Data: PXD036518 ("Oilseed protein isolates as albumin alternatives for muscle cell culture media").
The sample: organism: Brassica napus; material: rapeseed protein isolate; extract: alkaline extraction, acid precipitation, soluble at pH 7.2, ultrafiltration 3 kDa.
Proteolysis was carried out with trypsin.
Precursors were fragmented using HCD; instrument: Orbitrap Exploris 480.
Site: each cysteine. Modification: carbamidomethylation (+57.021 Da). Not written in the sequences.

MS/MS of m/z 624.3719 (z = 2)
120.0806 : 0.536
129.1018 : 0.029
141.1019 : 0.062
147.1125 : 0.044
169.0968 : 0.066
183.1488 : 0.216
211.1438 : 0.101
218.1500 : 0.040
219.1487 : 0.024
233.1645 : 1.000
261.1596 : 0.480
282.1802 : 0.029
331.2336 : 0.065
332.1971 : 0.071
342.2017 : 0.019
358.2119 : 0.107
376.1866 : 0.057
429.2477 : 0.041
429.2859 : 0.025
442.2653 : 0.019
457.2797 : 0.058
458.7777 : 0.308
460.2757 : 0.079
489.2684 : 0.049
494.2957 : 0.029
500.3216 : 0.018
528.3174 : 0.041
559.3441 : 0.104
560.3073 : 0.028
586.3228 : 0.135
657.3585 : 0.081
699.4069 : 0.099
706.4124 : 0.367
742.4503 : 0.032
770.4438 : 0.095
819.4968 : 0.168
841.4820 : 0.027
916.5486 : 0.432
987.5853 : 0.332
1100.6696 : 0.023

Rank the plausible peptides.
{"FIAPIFVELAK": 0.99}

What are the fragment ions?
147.1125 is y1; 218.1500 is y2; 331.2336 is y3; 460.2757 is y4; 559.3441 is y5; 706.4124 is y6; 819.4968 is y7; 916.5486 is y8; 458.7777 is y8^2; 987.5853 is y9; 494.2957 is y9^2; 1100.6696 is y10; 261.1596 is b2; 332.1971 is b3; 429.2477 is b4; 129.1018 is y1-18; 442.2653 is y4-18; 233.1645 is a2; 141.1019 is internal AP-28; 169.0968 is internal AP; 183.1488 is internal PI-28; 211.1438 is internal PI; 282.1802 is internal IAP; 342.2017 is internal VEL; 358.2119 is internal PIF; 376.1866 is internal FVE; 457.2797 is internal PIFV; 489.2684 is internal IFVE; 586.3228 is internal PIFVE; 699.4069 is internal PIFVEL; 120.0806 is immonium F

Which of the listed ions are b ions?
b2, b3 and b4.

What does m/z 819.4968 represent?
The identity of the m/z 819.4968 peak is y7: the last 7 residues (IFVELAK), charge 1+.

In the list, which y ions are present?
y1, y2, y3, y4, y5, y6, y7, y8, y9 and y10.

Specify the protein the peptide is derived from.
Thioredoxin H-type 1 (THL-1, P68177, Brassica napus), residues 50 to 60; the same sequence is also encoded elsewhere (other genes: 1).